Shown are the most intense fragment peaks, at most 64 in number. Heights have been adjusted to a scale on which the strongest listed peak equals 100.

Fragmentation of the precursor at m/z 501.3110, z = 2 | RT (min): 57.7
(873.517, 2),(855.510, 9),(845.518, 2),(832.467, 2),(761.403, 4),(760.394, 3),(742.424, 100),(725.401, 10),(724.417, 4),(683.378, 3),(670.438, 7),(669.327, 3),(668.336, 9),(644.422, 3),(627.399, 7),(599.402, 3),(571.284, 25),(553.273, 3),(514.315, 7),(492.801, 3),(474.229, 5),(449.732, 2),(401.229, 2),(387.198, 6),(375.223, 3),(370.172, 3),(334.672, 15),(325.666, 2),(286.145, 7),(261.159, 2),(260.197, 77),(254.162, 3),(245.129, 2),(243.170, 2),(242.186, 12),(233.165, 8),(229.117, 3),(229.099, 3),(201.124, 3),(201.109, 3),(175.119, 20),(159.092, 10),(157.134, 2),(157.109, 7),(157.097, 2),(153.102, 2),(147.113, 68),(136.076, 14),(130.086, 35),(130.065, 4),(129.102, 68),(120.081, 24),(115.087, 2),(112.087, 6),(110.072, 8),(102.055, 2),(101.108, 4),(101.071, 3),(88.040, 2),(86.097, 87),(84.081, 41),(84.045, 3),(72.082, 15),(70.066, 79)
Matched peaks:
ion	m/z
imm P	70.066
imm K-NH3	84.081
imm L/I	86.097
imm D	88.040
imm K	101.108
imm R-NH3	112.087
imm F	120.081
y1-H2O	129.102
y1-NH3	130.086
y1	147.113
internal LD-CO	201.124
internal LD	229.117
internal FL-CO	233.165
y2-H2O	242.186
y2-NH3	243.170
internal PF	245.129
b2	254.162
y2	260.197
internal FL	261.159
y3	375.223
b3	401.229
precursor-NH3++	492.801
b4	514.315
a5	599.402
b5	627.399
b6-H2O	724.417
b6-NH3	725.401
b6	742.424
y7	845.518
b7	855.510
Interpretation: RPFLLDLK, probability 0.99
PTMs: none
Molecular formula: C48H80N12O11
Monoisotopic mass: 1000.6070 Da
Bond coverage: 7 of 7
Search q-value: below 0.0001
Observed mass: 1000.607 Da

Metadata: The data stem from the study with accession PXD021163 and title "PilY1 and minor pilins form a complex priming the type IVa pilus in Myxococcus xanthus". Origin (species): Myxococcus xanthus DK 1622. Experimental condition: strain: DK1622 derivative. The digestion used trypsin. The data come from Q Exactive.